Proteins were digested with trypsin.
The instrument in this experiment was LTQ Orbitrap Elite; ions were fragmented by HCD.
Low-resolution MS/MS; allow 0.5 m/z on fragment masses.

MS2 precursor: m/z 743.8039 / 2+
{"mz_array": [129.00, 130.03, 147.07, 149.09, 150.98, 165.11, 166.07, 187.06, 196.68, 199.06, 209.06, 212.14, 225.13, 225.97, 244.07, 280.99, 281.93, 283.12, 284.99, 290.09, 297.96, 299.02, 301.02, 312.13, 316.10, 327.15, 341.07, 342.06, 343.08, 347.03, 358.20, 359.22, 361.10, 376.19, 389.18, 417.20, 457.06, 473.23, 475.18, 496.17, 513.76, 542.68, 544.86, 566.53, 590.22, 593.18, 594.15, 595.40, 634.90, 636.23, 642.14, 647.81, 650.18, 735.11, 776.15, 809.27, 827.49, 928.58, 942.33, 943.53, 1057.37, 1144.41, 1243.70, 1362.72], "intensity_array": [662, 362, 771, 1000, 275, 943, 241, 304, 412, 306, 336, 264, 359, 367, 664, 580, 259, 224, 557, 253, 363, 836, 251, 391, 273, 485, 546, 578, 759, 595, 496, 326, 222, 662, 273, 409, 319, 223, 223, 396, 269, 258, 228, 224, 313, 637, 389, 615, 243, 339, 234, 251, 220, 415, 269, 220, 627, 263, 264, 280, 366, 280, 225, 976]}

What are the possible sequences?
QDVSDDASFDEMK
Confidence: high, 98%

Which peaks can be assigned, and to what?
y1: 147.07
b3: 343.08
b2: 244.07
y1-H2O: 129.00
y7: 827.49
precursor-H2O^2+: 735.11
b2-H2O: 225.97
y9: 1057.37
y10: 1144.41
y3-H2O: 389.18
y8: 942.33
b6-H2O: 642.14
y11: 1243.70
y7-H2O: 809.27

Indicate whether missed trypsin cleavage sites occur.
No missed sites.